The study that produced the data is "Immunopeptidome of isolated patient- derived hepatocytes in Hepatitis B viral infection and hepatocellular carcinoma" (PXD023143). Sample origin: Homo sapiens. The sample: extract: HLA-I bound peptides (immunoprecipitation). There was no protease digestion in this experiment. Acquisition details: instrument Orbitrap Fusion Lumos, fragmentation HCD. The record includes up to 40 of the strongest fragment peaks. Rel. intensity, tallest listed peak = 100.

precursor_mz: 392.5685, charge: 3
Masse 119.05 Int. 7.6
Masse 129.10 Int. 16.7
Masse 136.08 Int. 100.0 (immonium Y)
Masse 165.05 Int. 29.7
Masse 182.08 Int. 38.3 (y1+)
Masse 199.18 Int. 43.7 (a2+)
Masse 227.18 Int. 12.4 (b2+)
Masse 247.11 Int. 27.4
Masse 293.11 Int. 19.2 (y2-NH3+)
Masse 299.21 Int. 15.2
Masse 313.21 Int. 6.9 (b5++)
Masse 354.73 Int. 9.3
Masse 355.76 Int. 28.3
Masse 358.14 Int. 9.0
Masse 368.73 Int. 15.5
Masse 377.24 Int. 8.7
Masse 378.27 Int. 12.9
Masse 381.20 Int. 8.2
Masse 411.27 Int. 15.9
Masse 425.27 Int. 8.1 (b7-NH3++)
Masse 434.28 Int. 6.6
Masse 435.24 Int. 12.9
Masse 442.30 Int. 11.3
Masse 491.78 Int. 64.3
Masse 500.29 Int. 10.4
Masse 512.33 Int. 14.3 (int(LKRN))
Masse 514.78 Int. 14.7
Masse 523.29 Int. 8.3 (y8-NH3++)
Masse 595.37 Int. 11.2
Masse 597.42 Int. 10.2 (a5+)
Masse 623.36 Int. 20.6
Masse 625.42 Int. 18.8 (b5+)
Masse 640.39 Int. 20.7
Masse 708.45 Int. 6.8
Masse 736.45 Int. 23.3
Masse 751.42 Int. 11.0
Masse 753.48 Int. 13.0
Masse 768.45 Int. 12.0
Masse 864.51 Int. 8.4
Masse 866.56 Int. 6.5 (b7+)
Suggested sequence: ILKRNIQQY (80%); or ILKRNQIQY (15%)
Two adjacent residues could be the other way round.
Precursor neutral mass: 1174.684 Da